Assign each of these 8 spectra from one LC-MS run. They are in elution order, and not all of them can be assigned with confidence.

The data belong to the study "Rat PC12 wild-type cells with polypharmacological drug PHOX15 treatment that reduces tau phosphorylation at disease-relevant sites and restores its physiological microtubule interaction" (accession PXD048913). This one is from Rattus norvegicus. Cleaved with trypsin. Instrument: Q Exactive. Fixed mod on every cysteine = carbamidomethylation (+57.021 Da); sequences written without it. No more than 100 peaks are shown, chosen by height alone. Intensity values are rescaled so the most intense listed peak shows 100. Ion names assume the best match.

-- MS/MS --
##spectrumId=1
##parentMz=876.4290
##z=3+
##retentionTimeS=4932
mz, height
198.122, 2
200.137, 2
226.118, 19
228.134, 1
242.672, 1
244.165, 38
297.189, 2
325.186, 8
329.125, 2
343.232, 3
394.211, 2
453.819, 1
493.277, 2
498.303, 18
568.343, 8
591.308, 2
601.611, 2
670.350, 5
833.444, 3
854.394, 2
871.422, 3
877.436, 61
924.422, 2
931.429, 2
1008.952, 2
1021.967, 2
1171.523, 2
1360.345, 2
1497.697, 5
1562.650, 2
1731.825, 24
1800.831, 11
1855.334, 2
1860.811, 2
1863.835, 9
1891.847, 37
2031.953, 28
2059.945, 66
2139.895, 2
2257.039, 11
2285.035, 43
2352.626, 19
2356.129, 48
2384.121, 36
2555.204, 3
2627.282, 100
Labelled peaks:
244.165 → y2 +PK
343.232 → y3 +V
568.343 → y5 +PQ
498.303 → b4
670.350 → b6 +GD
1731.825 → b17
1891.847 → b18 +C
2059.945 → b20 +PA
2285.035 → b22 +PQ
2384.121 → b23 +V
1021.967 → b20-NH3²⁺
2031.953 → a20
2356.129 → a23
2627.282 → precursor
198.122 → PQ-CO internal
200.137 → QV-CO internal
226.118 → PQ internal
228.134 → QV internal
325.186 → PQV internal
329.125 → CPA internal
493.277 → PAPQV internal
Candidate: RLLDGDRGPNTGGMGAYCPAPQVPK
Probability correct: 0.90
Not ruled out: none
Molecular formula: C111H179N35O35S2
Matched intensity: 76%
Observed mass: 2626.265 Da
Residues whose order the peaks leave open: R1-D4, G5-D6, R7-Y17, P19-A20, P21-Q22, P24-K25

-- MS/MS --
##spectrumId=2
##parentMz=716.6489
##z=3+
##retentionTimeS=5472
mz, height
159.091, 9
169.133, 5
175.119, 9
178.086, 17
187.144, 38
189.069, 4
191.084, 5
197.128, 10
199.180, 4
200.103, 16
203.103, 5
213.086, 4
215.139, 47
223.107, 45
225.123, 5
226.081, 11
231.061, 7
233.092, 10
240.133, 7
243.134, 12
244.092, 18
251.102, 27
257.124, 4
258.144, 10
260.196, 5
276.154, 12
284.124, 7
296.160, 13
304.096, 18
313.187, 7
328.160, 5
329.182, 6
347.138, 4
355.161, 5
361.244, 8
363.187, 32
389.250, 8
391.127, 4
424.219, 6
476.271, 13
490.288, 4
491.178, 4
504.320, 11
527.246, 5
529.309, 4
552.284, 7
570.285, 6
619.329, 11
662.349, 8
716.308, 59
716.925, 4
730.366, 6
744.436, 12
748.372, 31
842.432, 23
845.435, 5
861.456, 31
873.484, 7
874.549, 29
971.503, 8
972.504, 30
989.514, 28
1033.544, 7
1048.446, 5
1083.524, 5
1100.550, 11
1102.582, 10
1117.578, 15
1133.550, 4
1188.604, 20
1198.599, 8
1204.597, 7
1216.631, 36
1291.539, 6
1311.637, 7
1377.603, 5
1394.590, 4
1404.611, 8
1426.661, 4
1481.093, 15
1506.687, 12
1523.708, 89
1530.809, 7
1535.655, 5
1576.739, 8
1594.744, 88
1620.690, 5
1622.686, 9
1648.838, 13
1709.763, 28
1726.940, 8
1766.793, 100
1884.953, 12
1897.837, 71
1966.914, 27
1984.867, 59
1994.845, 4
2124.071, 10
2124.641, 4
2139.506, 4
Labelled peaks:
276.154 → y2 +EK
363.187 → y3 +S
476.271 → y4 +L
662.349 → y5 +W
1033.544 → y8 +RSQ
1311.637 → y10 +YD
1426.661 → y11 +D
1523.708 → y12 +P
1594.744 → y13 +A
1709.763 → y14 +D
1766.793 → y15 +G
1897.837 → y16 +M
1984.867 → y17 +S
251.102 → b2 +YS
258.144 → y2-H2O
1506.687 → y12-NH3
1576.739 → y13-H2O
233.092 → b2-H2O
223.107 → a2
189.069 → MG internal
213.086 → PD internal
244.092 → GDA internal
284.124 → DAP internal
304.096 → MGD internal
391.127 → SMGD internal
491.178 → PDYD internal
159.091 → imm(W)
Candidate: YSMGDAPDYDRSQWLSEK
Probability correct: 0.99
Not ruled out: none
Molecular formula: C93H134N24O33S
Matched intensity: 45%
Observed mass: 2146.925 Da
Residues whose order the peaks leave open: Y9-D10, R11-Q13, E17-K18
Looks chimeric with: ELAQQIEEETIK, charge 2, m/z 715.87; its peaks: b2 243.134, y2 260.196, y3 361.244, y4 490.288, b5 570.285, y5 619.329, y6 748.372, y7 861.456, y8 989.514, y9 1117.578, y10 1188.604

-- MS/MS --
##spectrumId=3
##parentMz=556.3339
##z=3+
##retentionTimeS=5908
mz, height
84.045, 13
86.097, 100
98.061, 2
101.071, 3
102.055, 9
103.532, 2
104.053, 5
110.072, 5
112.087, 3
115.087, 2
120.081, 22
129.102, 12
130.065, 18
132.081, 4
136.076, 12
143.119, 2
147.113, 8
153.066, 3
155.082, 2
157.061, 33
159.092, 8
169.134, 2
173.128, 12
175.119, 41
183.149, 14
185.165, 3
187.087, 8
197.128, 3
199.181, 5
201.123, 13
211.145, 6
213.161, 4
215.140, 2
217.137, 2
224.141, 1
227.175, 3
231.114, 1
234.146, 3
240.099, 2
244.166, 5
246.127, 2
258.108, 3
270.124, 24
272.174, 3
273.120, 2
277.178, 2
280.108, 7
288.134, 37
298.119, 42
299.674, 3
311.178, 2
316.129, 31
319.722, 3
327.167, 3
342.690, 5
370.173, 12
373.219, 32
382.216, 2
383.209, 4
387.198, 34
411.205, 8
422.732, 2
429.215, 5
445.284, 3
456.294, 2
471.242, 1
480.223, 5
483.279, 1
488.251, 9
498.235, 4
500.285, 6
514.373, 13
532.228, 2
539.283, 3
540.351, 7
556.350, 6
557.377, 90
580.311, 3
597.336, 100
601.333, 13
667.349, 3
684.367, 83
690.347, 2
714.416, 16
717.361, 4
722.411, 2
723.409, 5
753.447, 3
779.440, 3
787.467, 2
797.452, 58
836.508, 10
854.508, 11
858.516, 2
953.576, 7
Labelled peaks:
175.119 → y1 +R
373.219 → y3 +PT
488.251 → y4 +D
601.333 → y5 +L
714.416 → y6 +L
201.123 → b2 +LS
456.294 → b4 +RV
277.178 → b5²⁺ +P
854.508 → b8 +LST
953.576 → b9 +V
836.508 → b8-H2O
173.128 → a2
86.097 → imm(L/I)
112.087 → imm(R-NH3)
Candidate: LSRVPLSTVLLDPTR
Probability correct: 0.99
Not ruled out: none
Molecular formula: C74H131N21O22
Matched intensity: 24%
Observed mass: 1665.980 Da
Residues whose order the peaks leave open: L1-S2, R3-V4, L6-T8, P13-T14
Looks chimeric with: EWLSPLPDR, charge 2, m/z 556.79; its peaks: b2 316.129, y3 387.198, b3 429.215, y4 500.285, y5 597.336, y6 684.367, y7 797.452

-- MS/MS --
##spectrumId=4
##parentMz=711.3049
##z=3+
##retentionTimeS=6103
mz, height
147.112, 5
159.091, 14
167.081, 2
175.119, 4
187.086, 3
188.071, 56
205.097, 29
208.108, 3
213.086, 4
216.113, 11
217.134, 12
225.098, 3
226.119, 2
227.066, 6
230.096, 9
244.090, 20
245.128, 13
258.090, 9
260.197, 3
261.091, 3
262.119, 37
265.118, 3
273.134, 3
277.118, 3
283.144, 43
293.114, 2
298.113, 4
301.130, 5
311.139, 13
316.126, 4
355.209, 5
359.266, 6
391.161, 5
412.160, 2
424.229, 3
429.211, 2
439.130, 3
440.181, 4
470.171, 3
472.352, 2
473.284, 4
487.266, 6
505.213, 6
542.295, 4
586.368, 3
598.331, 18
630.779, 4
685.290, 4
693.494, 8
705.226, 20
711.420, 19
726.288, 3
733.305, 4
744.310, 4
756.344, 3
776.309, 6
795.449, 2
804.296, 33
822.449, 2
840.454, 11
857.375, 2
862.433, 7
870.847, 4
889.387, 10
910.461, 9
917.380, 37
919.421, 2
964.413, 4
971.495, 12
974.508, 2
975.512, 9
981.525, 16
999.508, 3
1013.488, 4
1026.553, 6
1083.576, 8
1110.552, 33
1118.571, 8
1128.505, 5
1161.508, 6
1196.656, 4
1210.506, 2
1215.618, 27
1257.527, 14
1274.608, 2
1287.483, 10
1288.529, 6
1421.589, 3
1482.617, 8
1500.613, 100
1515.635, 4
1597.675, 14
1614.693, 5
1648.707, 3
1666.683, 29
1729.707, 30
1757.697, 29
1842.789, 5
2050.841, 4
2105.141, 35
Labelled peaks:
205.097 → y1 +W
262.119 → y2 +G
244.090 → b2 +DQ
391.161 → b3 +F
857.375 → b7
1013.488 → b8 +R
1128.505 → b9 +D
1288.529 → b10 +C
1500.613 → b12 +PD
1597.675 → b13 +P
1757.697 → b14 +C
964.413 → b16²⁺ +IG
187.086 → y1-H2O
1257.527 → y10-H2O
227.066 → b2-NH3
726.288 → b6-H2O
1482.617 → b12-H2O
870.847 → b14-NH3²⁺
1729.707 → a14
470.171 → CPDP internal
159.091 → imm(W)
Candidate: DQFESHLRDCPDPCIGW
Probability correct: 0.99
Not ruled out: none
Molecular formula: C91H130N26O30S2
Matched intensity: 33%
Observed mass: 2130.893 Da
Residues whose order the peaks leave open: D1-Q2, E4-L7, P11-D12
Looks chimeric with: HYECDVLPFMEIGSVAHK, charge 3, m/z 711.34; its peaks: y1 147.112, b2 301.130, y3 355.209, y6 598.331, b5 705.226, b6 804.296, y8 840.454, b7 917.380, y9 971.495, y10 1118.571, b9 1161.508, y11 1215.618, b11 1421.589

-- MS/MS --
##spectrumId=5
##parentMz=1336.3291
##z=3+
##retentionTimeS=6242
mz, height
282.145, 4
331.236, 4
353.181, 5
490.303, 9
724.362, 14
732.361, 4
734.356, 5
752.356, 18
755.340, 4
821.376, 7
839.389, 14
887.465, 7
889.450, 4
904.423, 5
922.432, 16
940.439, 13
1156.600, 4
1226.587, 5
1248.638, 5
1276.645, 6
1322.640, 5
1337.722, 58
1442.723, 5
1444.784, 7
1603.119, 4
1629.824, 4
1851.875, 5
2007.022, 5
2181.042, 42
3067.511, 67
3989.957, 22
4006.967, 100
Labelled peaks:
331.236 → y3 +AIK
2181.042 → y19
1276.645 → y23²⁺
3067.511 → y28
752.356 → b7
839.389 → b8 +S
940.439 → b9 +T
734.356 → b7-H2O
821.376 → b8-H2O
922.432 → b9-H2O
724.362 → a7
4006.967 → precursor
282.145 → PPS internal
353.181 → PPSA internal
Candidate: LSLEGDHSTPPSAYGSVKPYTNFDAERDALNIETAIK
Probability correct: 0.60
Not ruled out: none
Observed mass: 4005.965 Da

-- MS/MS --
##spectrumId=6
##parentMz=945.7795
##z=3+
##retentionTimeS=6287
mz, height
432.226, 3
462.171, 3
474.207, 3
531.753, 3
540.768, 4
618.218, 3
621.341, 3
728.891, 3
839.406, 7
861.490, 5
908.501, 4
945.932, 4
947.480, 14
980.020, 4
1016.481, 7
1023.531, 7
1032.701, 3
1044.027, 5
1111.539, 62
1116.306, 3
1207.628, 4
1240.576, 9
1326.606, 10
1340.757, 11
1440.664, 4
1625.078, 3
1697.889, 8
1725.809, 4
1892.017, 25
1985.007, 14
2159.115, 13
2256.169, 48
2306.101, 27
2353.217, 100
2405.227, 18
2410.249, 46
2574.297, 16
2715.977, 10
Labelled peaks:
621.341 → y5
1111.539 → y9
1240.576 → y10 +E
1440.664 → y12 +EA
908.501 → b9
1023.531 → b10 +D
540.768 → b11²⁺ +G
Candidate: ALPNGRDALDGPSMEAEPEYTFEGLR
Probability correct: 0.90
Not ruled out: none
Molecular formula: C122H187N33O43S
Matched intensity: 18%
Observed mass: 2834.317 Da
Residues whose order the peaks leave open: A1-L9, P12-M14, E15-A16, P18-T21, F22-R26

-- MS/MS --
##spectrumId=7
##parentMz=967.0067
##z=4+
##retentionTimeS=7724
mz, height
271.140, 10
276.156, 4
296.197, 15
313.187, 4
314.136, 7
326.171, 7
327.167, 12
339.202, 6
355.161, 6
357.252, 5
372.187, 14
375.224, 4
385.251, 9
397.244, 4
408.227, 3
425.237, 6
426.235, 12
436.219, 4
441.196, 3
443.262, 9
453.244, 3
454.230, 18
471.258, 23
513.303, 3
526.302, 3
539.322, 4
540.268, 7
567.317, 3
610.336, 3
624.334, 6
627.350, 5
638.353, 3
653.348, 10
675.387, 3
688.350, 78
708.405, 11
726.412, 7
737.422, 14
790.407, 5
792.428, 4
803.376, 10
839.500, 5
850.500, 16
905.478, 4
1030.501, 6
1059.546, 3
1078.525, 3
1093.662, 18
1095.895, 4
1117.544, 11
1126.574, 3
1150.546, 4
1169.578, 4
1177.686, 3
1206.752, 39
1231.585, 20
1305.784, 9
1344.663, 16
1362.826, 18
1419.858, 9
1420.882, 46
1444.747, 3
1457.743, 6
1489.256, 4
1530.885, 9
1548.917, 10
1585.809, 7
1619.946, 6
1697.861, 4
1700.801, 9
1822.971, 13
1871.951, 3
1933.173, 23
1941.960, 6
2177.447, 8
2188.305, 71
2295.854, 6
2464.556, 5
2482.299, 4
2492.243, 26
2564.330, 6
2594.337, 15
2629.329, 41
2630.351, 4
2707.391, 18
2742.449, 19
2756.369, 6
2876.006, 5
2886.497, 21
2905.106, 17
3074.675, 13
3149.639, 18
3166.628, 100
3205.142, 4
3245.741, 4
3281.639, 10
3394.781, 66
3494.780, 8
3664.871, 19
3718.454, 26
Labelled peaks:
276.156 → y2 +EK
375.224 → y3 +V
688.350 → y6 +PSE
803.376 → y7 +D
1030.501 → y9 +NL
1117.544 → y10 +S
1231.585 → y11 +N
1344.663 → y12 +L
1457.743 → y13 +L
1585.809 → y14 +Q
1700.801 → y15 +D
2492.243 → y23
2629.329 → y24 +H
2742.449 → y25 +I
3166.628 → y29
3281.639 → y30 +D
3394.781 → y31 +I
1697.861 → y31²⁺
3664.871 → y34 +GNV
372.187 → b4
471.258 → b5 +V
1059.546 → y19-H2O²⁺
3149.639 → y29-NH3
355.161 → b4-NH3
453.244 → b5-H2O
454.230 → b5-NH3
567.317 → b6-NH3
443.262 → a5
271.140 → GNV internal
314.136 → PSE internal
326.171 → IDP internal
425.237 → VIDP internal
441.196 → DPLD internal
2630.351 → y24 iso1
Candidate: SLGNVIDPLDVIHGVSLQGLHDQLLNSNLDPSEVEK
Probability correct: 0.99
Not ruled out: none
Molecular formula: C168H274N46O58
Matched intensity: 47%
Observed mass: 3863.998 Da
Residues whose order the peaks leave open: S1-L2, G3-N4, P8-V11, G14-H21, N28-L29, P31-E33, E35-K36

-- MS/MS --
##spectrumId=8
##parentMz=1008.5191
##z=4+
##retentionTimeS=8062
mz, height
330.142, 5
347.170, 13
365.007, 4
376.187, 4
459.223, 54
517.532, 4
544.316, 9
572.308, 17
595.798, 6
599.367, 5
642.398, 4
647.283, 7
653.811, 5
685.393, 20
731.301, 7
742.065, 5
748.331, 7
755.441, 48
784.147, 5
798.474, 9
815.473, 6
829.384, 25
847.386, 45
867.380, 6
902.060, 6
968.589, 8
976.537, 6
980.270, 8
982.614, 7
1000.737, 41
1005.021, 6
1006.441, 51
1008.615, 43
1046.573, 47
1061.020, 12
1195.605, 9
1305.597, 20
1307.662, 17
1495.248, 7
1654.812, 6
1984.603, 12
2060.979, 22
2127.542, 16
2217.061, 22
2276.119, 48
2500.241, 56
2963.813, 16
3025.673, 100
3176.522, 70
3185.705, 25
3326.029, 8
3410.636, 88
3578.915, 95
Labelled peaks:
755.441 → y6
1046.573 → y9 +PGH
1654.812 → y14
2060.979 → y18
2217.061 → y20 +VG
2500.241 → y23 +ILG
347.170 → b3 +QAF
647.283 → b6 +QGD
748.331 → b7 +T
847.386 → b8 +V
1305.597 → b12
330.142 → b3-NH3
731.301 → b7-NH3
829.384 → b8-H2O
459.223 → PVFD internal
Candidate: QAFQGDTVPVFDLLILGVGPDGHTCSLFPGHPLLQER
Probability correct: 0.90
Not ruled out: none
Molecular formula: C183H280N48O53S
Matched intensity: 32%
Observed mass: 4030.047 Da
Residues whose order the peaks leave open: Q1-F3, Q4-D6, P9-D12, I15-G17, V18-G19, P20-H23, T24-F28, P29-H31, P32-R37